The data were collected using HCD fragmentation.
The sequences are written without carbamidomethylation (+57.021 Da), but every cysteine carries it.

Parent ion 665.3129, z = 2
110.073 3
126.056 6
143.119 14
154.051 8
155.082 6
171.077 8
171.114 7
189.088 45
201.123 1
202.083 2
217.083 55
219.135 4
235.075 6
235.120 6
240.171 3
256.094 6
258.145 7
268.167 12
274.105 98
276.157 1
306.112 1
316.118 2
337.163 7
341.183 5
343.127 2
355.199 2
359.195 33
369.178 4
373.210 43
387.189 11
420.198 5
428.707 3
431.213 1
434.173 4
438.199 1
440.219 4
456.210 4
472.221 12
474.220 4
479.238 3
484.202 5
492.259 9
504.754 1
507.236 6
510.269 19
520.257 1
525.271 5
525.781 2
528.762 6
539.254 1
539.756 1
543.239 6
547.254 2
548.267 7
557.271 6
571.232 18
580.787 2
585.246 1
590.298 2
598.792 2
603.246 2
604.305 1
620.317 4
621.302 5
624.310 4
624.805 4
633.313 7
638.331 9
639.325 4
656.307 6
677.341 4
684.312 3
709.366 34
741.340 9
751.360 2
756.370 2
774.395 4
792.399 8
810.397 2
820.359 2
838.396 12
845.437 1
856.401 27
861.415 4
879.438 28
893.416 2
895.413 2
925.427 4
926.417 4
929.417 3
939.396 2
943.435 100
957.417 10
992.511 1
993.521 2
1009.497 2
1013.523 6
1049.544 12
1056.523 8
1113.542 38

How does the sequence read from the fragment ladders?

The precursor's neutral mass is 1328.611 Da, given m/z 665.3129 and charge 2+.

From the C-terminus, the y series, with water plus one proton (19.018) as its origin:
y2 219.135: +200.117 = a mass that would fit L/I + S, or T + V
y3 276.157: +57.022 = G
y4 373.210: +97.053 = P
y5 510.269: +137.059 = H
y6 638.331: +128.062 = Q
y7 709.366: +71.035 = A
y8 856.401: +147.035 = M(+15.99)
y9 943.435: +87.034 = S
y10 1056.523: +113.088 = L/I
y11 1113.542: +57.019 = G
From the last y ion up to MH+: 216.08 = a mass that would fit D + T, or E + S

The b-ion series, read from the N-terminus, with a start of 1.007 (one proton):
b2 217.083: +216.076 = a mass that would fit D + T, or E + S
b3 274.105: +57.022 = G
b4 387.189: +113.084 = L/I
b5 474.220: +87.031 = S
b? 820.359: +346.139 = a gap of unknown composition
b? 957.417: +137.058 = H

What the steps support is [gap 216.076]GLSM(+15.99)AQHPG[gap 200.117]; they leave the rest open. L is written for L/I.

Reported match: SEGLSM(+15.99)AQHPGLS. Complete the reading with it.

SE weighs 216.075, for the gap of 216.076.
LS weighs 200.116, for the gap of 200.117.
Its calculated mass is 1328.603 Da, and the precursor gives 1328.611.

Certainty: very strong, 99%
Annotated peaks:
- 110.073: imm. H
- 143.119: internal GL-CO
- 155.082: internal PG
- 171.114: internal GL
- 189.088: a2
- 201.123: y2-H2O
- 217.083: b2
- 219.135: y2
- 235.075: internal SM(+15.99)
- 235.120: internal HP
- 256.094: b3-H2O
- 258.145: y3-H2O
- 268.167: internal PGL
- 274.105: b3
- 276.157: y3
- 306.112: internal SM(+15.99)A
- 337.163: internal AQH
- 355.199: y4-H2O
- 359.195: a4
- 369.178: b4-H2O
- 373.210: y4
- 387.189: b4
- 420.198: internal QHPG
- 428.707: y8++
- 434.173: internal SM(+15.99)AQ
- 440.219: y9-CH4SO++
- 456.210: b5-H2O
- 472.221: y9++
- 474.220: b5
- 484.202: internal M(+15.99)AQH
- 492.259: y5-H2O
- 510.269: y5
- 525.271: y11-CH4SO++
- 528.762: y10++
- 548.267: y11-H2O++
- 557.271: y11++
- 603.246: b6-H2O
- 620.317: y6-H2O
- 621.302: y6-NH3
- 633.313: precursor-CH4SO++
- 638.331: y6
- 656.307: precursor-H2O++
- 709.366: y7
- 792.399: y8-CH4SO
- 820.359: b8
- 838.396: y8-H2O
- 856.401: y8
- 879.438: y9-CH4SO
- 893.416: b9-CH4SO
- 925.427: y9-H2O
- 926.417: y9-NH3
- 929.417: a9
- 939.396: b9-H2O
- 943.435: y9
- 957.417: b9
- 1049.544: y11-CH4SO
- 1056.523: y10
- 1113.542: y11